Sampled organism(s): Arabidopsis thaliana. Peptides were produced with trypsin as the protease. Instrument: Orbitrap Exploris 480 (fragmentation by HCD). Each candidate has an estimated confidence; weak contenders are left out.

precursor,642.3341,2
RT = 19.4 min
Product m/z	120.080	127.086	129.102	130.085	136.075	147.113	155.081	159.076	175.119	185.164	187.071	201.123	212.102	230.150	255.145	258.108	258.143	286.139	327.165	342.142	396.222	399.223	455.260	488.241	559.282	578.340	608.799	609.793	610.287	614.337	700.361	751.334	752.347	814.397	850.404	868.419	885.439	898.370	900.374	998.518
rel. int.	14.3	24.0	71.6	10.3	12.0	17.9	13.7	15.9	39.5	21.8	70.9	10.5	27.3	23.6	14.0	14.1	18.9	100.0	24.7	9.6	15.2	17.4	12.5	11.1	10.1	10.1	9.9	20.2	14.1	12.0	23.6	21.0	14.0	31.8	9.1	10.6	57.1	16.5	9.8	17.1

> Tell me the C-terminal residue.
Proline, symbol P.

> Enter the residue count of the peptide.
Number of residues: 13.

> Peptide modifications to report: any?
Modifications to report: none.

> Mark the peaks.
ion	m/z
y3	327.165
y4	455.260
y7	700.361
y8	814.397
y9	885.439
y10	998.518
b2	187.071
b3	286.139
b4	399.223
y2-H2O	212.102
y9-NH3	868.419
a2	159.076
a3	258.143
int(TK)	230.150

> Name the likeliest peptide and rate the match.
GEVIANGSTKPNP - firm, 99%

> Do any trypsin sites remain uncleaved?
No missed sites.